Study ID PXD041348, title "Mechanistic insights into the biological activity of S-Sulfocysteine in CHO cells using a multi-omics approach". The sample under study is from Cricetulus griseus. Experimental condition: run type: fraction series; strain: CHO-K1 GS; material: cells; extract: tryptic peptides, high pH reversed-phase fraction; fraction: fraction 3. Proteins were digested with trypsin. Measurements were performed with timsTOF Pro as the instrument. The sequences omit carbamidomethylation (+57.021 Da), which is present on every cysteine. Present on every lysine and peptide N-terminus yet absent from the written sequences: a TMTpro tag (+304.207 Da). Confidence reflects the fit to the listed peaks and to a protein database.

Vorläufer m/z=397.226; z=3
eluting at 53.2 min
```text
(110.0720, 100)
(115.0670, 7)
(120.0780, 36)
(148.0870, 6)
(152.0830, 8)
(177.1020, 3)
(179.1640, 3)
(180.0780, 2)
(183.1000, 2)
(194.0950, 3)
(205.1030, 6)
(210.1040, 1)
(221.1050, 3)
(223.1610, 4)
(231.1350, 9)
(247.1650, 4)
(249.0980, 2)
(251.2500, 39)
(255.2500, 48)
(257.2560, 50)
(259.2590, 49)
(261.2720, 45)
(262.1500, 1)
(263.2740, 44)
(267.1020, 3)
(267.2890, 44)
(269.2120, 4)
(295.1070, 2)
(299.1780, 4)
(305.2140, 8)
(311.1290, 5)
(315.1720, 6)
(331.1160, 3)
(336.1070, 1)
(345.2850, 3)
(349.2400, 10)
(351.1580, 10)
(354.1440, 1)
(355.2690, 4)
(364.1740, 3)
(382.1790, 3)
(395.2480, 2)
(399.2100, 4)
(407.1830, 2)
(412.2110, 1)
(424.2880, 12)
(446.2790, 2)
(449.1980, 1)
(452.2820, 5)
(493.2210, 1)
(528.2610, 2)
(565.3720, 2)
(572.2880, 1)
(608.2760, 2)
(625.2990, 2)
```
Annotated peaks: 110.0720 imm H; 120.0780 imm F; 262.1500 y2; 305.2140 cleaved tag; 382.1790 y3-NH3; 399.2100 y3; 424.2880 a1; 452.2820 b1; 528.2610 y4; 565.3720 b2; 608.2760 y5-NH3; 625.2990 y5
Top hit: FIPEHSR
Assignment confidence: 45%
Other candidates: FLPEHSR (confidence 45%)